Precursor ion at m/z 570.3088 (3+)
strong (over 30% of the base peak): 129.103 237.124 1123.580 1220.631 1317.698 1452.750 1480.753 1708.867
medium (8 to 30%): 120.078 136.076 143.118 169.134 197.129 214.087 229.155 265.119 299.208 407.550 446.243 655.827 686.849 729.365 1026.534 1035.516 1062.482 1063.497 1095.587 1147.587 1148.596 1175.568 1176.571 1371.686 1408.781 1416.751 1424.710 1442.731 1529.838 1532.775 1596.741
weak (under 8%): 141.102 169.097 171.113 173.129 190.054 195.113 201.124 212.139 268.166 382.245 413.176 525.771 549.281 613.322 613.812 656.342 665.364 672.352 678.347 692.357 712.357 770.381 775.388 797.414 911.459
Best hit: AVKM(+15.99)PEKEPPPPYLP (99%)
PTMs: oxidation on M4
Formula: C80H125N17O22S
Mass error: +8.2 ppm
Protein match: Lysosomal-associated transmembrane protein 4A (LAPTM4A, Q15012)
Location: 218-232
Fragment ions: 1123.580 b10+; 1480.753 b13+; 1220.631 b11+; 1452.750 a13+; 1317.698 b12+; 136.076 imm(Y); 229.155 y2+; 1095.587 a10+; 1148.596 y10-H2O+; 1026.534 b9+; 1416.751 b13-CH4SO+; 299.208 b3+; 1529.838 b14-CH4SO+; 446.243 b4+; 143.118 a2+; 911.459 b8-H2O+; 797.414 b14++; 665.364 internal PPPPYL; 171.113 b2+; 141.102 b3-H2O++; 678.347 internal PEKEPP; 382.245 b4-CH4SO+
Probably mixed in: TYAPVISAEKAYHEQ, 3+, precursor 569.62. Ions: 265.119 b2+; 413.176 y3+; 1062.482 y9+; 1175.568 y10+; 1371.686 y12+; 1442.731 y13+

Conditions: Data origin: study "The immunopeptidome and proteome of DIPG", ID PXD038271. The material is from Homo sapiens. Recorded for this sample: strain: SU-DIPG35; material: cultured cells; health: diffuse intrinsic pontine glioma; medium: tumor stem medium; extract: HLA-A2 peptide pull-down (BB7.2); method: Q Exactive Plus, nanoLC-MS/MS DDA. Peptides analyzed as is, no protease digest.